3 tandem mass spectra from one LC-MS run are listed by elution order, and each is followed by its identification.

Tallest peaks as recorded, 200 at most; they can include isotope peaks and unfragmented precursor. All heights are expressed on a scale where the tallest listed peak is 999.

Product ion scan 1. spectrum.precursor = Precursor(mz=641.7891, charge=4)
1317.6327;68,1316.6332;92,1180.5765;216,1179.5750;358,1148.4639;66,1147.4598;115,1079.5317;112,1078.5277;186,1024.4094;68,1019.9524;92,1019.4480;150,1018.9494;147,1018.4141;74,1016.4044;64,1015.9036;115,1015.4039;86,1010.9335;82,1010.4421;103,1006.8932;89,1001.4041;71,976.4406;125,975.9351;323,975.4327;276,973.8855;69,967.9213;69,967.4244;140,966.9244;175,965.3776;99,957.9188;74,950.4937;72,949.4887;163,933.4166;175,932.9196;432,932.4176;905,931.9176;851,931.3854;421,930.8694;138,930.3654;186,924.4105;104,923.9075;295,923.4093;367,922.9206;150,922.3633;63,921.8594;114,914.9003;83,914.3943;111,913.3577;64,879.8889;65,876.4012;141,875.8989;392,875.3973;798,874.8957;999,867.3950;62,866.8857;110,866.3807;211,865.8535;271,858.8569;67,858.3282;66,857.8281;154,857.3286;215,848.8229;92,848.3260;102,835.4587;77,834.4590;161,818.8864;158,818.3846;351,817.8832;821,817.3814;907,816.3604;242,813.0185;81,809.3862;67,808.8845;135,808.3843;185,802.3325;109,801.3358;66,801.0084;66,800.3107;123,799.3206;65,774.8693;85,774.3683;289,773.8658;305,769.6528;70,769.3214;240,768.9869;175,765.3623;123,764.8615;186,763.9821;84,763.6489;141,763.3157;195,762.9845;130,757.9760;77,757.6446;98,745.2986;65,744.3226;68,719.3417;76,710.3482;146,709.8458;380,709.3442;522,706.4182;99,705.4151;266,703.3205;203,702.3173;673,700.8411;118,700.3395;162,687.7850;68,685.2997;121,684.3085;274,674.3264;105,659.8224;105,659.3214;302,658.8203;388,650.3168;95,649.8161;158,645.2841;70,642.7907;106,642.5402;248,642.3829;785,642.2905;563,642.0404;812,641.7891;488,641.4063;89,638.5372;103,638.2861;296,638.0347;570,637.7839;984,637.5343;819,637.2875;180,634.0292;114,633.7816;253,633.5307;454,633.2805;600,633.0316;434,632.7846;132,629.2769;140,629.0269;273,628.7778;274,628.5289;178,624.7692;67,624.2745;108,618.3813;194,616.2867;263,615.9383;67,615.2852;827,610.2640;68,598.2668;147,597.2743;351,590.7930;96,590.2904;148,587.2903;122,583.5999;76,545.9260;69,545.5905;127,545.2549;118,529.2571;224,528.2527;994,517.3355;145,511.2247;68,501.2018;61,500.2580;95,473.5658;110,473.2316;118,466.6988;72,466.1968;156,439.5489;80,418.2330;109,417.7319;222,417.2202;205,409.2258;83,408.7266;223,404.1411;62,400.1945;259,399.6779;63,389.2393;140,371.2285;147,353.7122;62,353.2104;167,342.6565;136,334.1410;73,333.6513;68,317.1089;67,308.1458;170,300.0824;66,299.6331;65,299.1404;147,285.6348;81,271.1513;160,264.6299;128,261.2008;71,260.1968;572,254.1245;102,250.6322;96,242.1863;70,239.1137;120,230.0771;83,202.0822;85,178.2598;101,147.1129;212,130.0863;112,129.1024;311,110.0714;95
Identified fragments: 147.1129 [y1 +K], 260.1968 [y2 +L], 389.2393 [y3 +E], 517.3355 [y4 +K], 618.3813 [y5 +T], 705.4151 [y6 +S], 353.2104 [y6++], 834.4590 [y7 +E], 417.7319 [y7++], 949.4887 [y8 +D], 1078.5277 [y9 +E], 1179.5750 [y10 +T], 590.2904 [y10++], 1316.6332 [y11 +H], 658.8203 [y11++], 439.5489 [y11+++], 709.3442 [y12++ +T], 473.2316 [y12+++], 773.8658 [y13++ +E], 817.3814 [y14++ +S], 545.2549 [y14+++], 874.8957 [y15++ +D], 583.5999 [y15+++], 931.9176 [y16++ +N], 975.4327 [y17++ +S], 1018.9494 [y18++ +S], 271.1513 [b2 +NR], 400.1945 [b3 +E], 528.2527 [b4 +Q], 264.6299 [b4++], 615.2852 [b5 +S], 308.1458 [b5++], 702.3173 [b6 +S], 816.3604 [b7 +N], 931.3854 [b8 +D], 466.1968 [b8++], 1018.4141 [b9 +S], 1147.4598 [b10 +E], 865.8535 [b15++], 930.3654 [b16++ +E], 973.8855 [b17++ +S], 1024.4094 [b18++ +T], 768.9869 [b20+++ +KE], 129.1024 [y1-H2O], 130.0863 [y1-NH3], 242.1863 [y2-H2O], 371.2285 [y3-H2O], 408.7266 [y7-H2O++], 649.8161 [y11-H2O++], 700.3395 [y12-H2O++], 764.8615 [y13-H2O++], 866.3807 [y15-NH3++], 923.4093 [y16-NH3++], 966.9244 [y17-NH3++], 1010.4421 [y18-NH3++], 254.1245 [b2-NH3], 511.2247 [b4-NH3], 597.2743 [b5-H2O], 299.1404 [b5-H2O++], 299.6331 [b5-NH3++], 684.3085 [b6-H2O], 342.6565 [b6-H2O++], 399.6779 [b7-H2O++], 501.2018 [b9-NH3++], 857.3286 [b15-NH3++], 921.8594 [b16-NH3++], 965.3776 [b17-NH3++], 1015.4039 [b18-H2O++], 500.2580 [a4], 587.2903 [a5], 674.3264 [a6], 637.2875 [p-H2O++++], 637.5343 [p-NH3++++], 641.7891 [p++++], 202.0822 [int SN], 230.0771 [int ND], 239.1137 [int TH], 317.1089 [int SND], 404.1411 [int SSND], 110.0714 [imm(H)], 261.2008 [y2 M+1], 353.7122 [y6++ M+1], 409.2258 [y7-H2O++ M+1], 418.2330 [y7++ M+1], 466.6988 [b8++ M+1], 473.5658 [y12+++ M+1], 529.2571 [b4 M+1], 545.5905 [y14+++ M+1], 545.9260 [y14+++ M+2], 590.7930 [y10++ M+1], 616.2867 [b5 M+1], 637.7839 [p-NH3++++ M+1], 638.0347 [p-NH3++++ M+2], 638.2861 [p-NH3++++ M+3], 642.0404 [p++++ M+1], 642.2905 [p++++ M+2], 642.5402 [p++++ M+3], 650.3168 [y11-H2O++ M+1], 659.3214 [y11++ M+1], 659.8224 [y11++ M+2], 700.8411 [y12-H2O++ M+1], 703.3205 [b6 M+1], 706.4182 [y6 M+1], 709.8458 [y12++ M+1], 710.3482 [y12++ M+2], 765.3623 [y13-H2O++ M+1], 769.3214 [b20+++ M+1], 769.6528 [b20+++ M+2], 774.3683 [y13++ M+1], 774.8693 [y13++ M+2], 817.8832 [y14++ M+1], 818.3846 [y14++ M+2], 818.8864 [y14++ M+3], 835.4587 [y7 M+1], 857.8281 [b15-NH3++ M+1], 858.3282 [b15-NH3++ M+2], 866.8857 [y15-NH3++ M+1], 867.3950 [y15-NH3++ M+2], 875.3973 [y15++ M+1], 875.8989 [y15++ M+2], 876.4012 [y15++ M+3], 922.3633 [b16-NH3++ M+1], 923.9075 [y16-NH3++ M+1], 924.4105 [y16-NH3++ M+2], 930.8694 [b16++ M+1], 932.4176 [y16++ M+1], 932.9196 [y16++ M+2], 933.4166 [y16++ M+3], 950.4937 [y8 M+1], 967.4244 [y17-NH3++ M+1], 967.9213 [y17-NH3++ M+2], 975.9351 [y17++ M+1], 976.4406 [y17++ M+2], 1015.9036 [b18-H2O++ M+1], 1016.4044 [b18-H2O++ M+2], 1019.4480 [y18++ M+1], 1019.9524 [y18++ M+2], 1079.5317 [y9 M+1], 1148.4639 [b10 M+1], 1180.5765 [y10 M+1], 1317.6327 [y11 M+1]
Candidate: NREQSSNDSETHTEDESTKELK
Chance of being right: 99%
Bond coverage: 20 of 21

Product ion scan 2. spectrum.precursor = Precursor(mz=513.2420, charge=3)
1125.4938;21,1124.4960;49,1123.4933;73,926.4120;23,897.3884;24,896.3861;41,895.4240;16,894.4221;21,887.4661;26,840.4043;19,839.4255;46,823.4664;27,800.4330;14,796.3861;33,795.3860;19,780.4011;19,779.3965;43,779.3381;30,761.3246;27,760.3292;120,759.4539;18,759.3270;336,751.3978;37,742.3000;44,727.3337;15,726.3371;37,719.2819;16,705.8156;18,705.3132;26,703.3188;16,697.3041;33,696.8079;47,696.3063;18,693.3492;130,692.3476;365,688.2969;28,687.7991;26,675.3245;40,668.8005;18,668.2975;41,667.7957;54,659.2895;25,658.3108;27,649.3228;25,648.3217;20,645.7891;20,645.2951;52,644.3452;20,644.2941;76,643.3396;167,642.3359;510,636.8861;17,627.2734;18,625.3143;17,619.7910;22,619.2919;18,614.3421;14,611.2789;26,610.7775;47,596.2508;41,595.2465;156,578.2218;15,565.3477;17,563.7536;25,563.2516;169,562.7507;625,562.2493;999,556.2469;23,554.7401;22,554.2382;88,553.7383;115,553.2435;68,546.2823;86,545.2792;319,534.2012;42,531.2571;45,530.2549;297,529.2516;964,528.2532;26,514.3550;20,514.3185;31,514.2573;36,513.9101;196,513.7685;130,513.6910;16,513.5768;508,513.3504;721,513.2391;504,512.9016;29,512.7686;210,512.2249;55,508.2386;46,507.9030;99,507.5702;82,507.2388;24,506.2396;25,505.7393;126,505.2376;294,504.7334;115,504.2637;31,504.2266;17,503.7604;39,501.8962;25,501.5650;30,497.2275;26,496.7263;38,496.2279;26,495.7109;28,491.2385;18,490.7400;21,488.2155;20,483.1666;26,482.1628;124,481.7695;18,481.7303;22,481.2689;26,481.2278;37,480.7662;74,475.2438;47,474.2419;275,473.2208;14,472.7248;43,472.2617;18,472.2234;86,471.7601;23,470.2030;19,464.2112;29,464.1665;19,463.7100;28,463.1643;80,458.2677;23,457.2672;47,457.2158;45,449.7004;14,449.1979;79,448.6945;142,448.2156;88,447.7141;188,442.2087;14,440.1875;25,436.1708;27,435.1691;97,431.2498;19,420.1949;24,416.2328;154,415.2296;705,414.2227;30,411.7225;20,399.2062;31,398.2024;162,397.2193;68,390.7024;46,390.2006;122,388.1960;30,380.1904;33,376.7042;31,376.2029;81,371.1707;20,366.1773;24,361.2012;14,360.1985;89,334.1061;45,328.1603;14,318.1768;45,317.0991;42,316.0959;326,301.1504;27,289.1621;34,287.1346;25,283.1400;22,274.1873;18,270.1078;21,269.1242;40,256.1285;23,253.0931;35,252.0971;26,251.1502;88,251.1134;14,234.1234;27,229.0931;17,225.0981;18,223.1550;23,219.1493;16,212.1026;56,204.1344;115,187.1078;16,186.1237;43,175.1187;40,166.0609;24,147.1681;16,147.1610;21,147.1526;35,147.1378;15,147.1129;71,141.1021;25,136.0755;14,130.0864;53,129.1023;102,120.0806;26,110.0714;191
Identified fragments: 147.1129 [y1 +K], 204.1344 [y2 +G], 318.1768 [y3 +N], 415.2296 [y4 +P], 644.2941 [y6 +ND], 759.3270 [y7 +D], 896.3861 [y8 +H], 448.6945 [y8++], 505.2376 [y9++ +L], 414.2227 [b3 +RAW], 529.2516 [b4 +D], 642.3359 [b5 +L], 779.3965 [b6 +H], 390.2006 [b6++], 894.4221 [b7 +D], 447.7141 [b7++], 504.7334 [b8++ +N], 1123.4933 [b9 +D], 562.2493 [b9++], 610.7775 [b10++ +P], 667.7957 [b11++ +N], 696.3063 [b12++ +G], 129.1023 [y1-H2O], 130.0864 [y1-NH3], 186.1237 [y2-H2O], 187.1078 [y2-NH3], 301.1504 [y3-NH3], 397.2193 [y4-H2O], 398.2024 [y4-NH3], 627.2734 [y6-NH3], 742.3000 [y7-NH3], 440.1875 [y8-NH3++], 496.7263 [y9-NH3++], 625.3143 [b5-NH3], 496.2279 [b8-NH3++], 553.2435 [b9-H2O++], 553.7383 [b9-NH3++], 659.2895 [b11-NH3++], 687.7991 [b12-NH3++], 614.3421 [a5], 751.3978 [a6], 507.5702 [p-NH3+++], 513.2391 [p+++], 212.1026 [int PN], 223.1550 [int LH-CO], 225.0981 [int HD-CO], 251.1502 [int LH], 253.0931 [int HD], 269.1242 [int PNG], 366.1773 [int DLH], 482.1628 [int HDND], 110.0714 [imm(H)], 390.7024 [b6++ M+1], 399.2062 [y4-NH3 M+1], 416.2328 [y4 M+1], 448.2156 [b7++ M+1], 449.1979 [y8++ M+1], 449.7004 [y8++ M+2], 483.1666 [int HDND M+1], 497.2275 [y9-NH3++ M+1], 505.7393 [y9++ M+1], 506.2396 [y9++ M+2], 507.9030 [p-NH3+++ M+1], 508.2386 [p-NH3+++ M+2], 513.5768 [p+++ M+1], 513.9101 [p+++ M+2], 530.2549 [b4 M+1], 531.2571 [b4 M+2], 554.2382 [b9-NH3++ M+1], 554.7401 [b9-NH3++ M+2], 562.7507 [b9++ M+1], 563.2516 [b9++ M+2], 563.7536 [b9++ M+3], 611.2789 [b10++ M+1], 643.3396 [b5 M+1], 644.3452 [b5 M+2], 645.2951 [y6 M+1], 668.2975 [b11++ M+1], 668.8005 [b11++ M+2], 688.2969 [b12-NH3++ M+1], 760.3292 [y7 M+1], 780.4011 [b6 M+1], 895.4240 [b7 M+1], 897.3884 [y8 M+1], 1124.4960 [b9 M+1], 1125.4938 [b9 M+2]
Candidate: RAWDLHDNDPNGK
Chance of being right: 99%
Bond coverage: 10 of 12

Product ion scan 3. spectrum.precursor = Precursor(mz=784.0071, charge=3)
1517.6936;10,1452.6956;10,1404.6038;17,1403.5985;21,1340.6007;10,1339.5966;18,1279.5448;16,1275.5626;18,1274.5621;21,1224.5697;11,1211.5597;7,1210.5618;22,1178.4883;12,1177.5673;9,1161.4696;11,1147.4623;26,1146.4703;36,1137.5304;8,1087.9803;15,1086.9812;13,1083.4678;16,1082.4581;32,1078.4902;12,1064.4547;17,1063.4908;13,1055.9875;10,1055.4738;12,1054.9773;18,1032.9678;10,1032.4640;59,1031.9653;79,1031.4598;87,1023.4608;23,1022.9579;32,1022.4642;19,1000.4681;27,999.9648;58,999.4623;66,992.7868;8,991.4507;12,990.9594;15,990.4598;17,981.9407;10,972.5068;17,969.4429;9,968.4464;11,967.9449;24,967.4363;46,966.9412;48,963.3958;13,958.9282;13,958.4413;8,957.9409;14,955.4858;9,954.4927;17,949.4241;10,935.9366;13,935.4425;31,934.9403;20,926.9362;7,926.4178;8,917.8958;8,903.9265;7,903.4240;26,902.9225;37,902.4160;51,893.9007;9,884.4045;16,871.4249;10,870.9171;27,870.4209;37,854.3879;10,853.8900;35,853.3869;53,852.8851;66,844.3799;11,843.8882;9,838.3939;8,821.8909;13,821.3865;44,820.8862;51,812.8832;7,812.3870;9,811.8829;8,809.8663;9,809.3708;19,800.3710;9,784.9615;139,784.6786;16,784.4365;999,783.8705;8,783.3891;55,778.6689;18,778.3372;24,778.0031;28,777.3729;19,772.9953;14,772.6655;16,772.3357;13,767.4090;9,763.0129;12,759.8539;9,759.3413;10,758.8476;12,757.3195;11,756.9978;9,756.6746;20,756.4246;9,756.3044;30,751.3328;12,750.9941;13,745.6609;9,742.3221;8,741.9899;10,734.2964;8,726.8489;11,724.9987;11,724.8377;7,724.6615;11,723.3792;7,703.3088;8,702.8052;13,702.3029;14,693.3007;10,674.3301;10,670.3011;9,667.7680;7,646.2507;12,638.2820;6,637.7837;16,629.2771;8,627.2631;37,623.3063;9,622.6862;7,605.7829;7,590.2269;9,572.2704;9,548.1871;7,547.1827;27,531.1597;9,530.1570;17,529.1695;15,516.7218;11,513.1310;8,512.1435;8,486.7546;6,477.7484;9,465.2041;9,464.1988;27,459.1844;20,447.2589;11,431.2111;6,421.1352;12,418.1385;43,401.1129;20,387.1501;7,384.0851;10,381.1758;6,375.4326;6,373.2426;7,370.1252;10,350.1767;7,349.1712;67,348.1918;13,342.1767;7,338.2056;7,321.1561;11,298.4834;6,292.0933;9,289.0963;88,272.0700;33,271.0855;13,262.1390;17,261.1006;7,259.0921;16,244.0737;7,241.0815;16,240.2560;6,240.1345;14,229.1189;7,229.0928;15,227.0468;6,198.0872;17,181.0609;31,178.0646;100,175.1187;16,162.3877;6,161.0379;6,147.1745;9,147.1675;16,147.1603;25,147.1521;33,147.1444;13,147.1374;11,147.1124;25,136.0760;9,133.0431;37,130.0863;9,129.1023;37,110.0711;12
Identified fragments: 147.1124 [y1 +K], 262.1390 [y2 +D], 349.1712 [y3 +S], 464.1988 [y4 +D], 627.2631 [y5 +Y], 756.3044 [y6 +E], 884.4045 [y7 +K], 1146.4703 [y9 +DM[Oxidation]], 1274.5621 [y10 +K], 637.7837 [y10++], 1403.5985 [y11 +E], 702.3029 [y11++], 758.8476 [y12++ +I], 809.3708 [y13++ +T], 852.8851 [y14++ +S], 902.4160 [y15++ +V], 966.9412 [y16++ +E], 1031.4598 [y17++ +E], 289.0963 [b2 +C[Carbamidomethyl]Q], 418.1385 [b3 +E], 547.1827 [b4 +E], 646.2507 [b5 +V], 129.1023 [y1-H2O], 130.0863 [y1-NH3], 967.4363 [y8-CH4SO], 1082.4581 [y9-CH4SO], 1210.5618 [y10-CH4SO], 605.7829 [y10-CH4SO++], 629.2771 [y10-NH3++], 1339.5966 [y11-CH4SO], 670.3011 [y11-CH4SO++], 693.3007 [y11-H2O++], 726.8489 [y12-CH4SO++], 777.3729 [y13-CH4SO++], 800.3710 [y13-H2O++], 820.8862 [y14-CH4SO++], 843.8882 [y14-H2O++], 844.3799 [y14-NH3++], 870.4209 [y15-CH4SO++], 893.9007 [y15-NH3++], 934.9403 [y16-CH4SO++], 957.9409 [y16-H2O++], 999.4623 [y17-CH4SO++], 1022.4642 [y17-H2O++], 1022.9579 [y17-NH3++], 1086.9812 [y18-NH3++], 271.0855 [b2-H2O], 272.0700 [b2-NH3], 401.1129 [b3-NH3], 529.1695 [b4-H2O], 530.1570 [b4-NH3], 133.0431 [a1], 261.1006 [a2], 778.0031 [p-H2O+++], 229.1189 [int EV], 241.0815 [int EE-H2O], 259.0921 [int EE], 387.1501 [int QEE], 431.2111 [int STIE], 136.0760 [imm(Y)], 350.1767 [y3 M+1], 465.2041 [y4 M+1], 531.1597 [b4-NH3 M+1], 548.1871 [b4 M+1], 638.2820 [y10++ M+1], 702.8052 [y11++ M+1], 703.3088 [y11++ M+2], 778.3372 [p-H2O+++ M+1], 778.6689 [p-H2O+++ M+2], 809.8663 [y13++ M+1], 821.3865 [y14-CH4SO++ M+1], 821.8909 [y14-CH4SO++ M+2], 853.3869 [y14++ M+1], 853.8900 [y14++ M+2], 854.3879 [y14++ M+3], 870.9171 [y15-CH4SO++ M+1], 871.4249 [y15-CH4SO++ M+2], 902.9225 [y15++ M+1], 903.4240 [y15++ M+2], 903.9265 [y15++ M+3], 935.4425 [y16-CH4SO++ M+1], 935.9366 [y16-CH4SO++ M+2], 958.4413 [y16-H2O++ M+1], 968.4464 [y8-CH4SO M+1], 969.4429 [y8-CH4SO M+2], 999.9648 [y17-CH4SO++ M+1], 1000.4681 [y17-CH4SO++ M+2], 1023.4608 [y17-NH3++ M+1], 1031.9653 [y17++ M+1], 1032.4640 [y17++ M+2], 1032.9678 [y17++ M+3], 1083.4678 [y9-CH4SO M+1], 1211.5597 [y10-CH4SO M+1], 1275.5626 [y10 M+1], 1340.6007 [y11-CH4SO M+1], 1404.6038 [y11 M+1]
Candidate: C[Carbamidomethyl]QEEVSTIEKDM[Oxidation]KEYDSDK
Chance of being right: 99%
Bond coverage: 16 of 18

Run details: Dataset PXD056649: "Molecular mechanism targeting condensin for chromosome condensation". The sample under study is from Saccharomyces cerevisiae. Sample details: material: recombinant full-length Sgo1 with condensin holo-complex; treatment: BS3 crosslinking; extract: gel band, GluC then trypsin digest. Protease for the digest: trypsin. Instrument for these spectra: Orbitrap Fusion Lumos.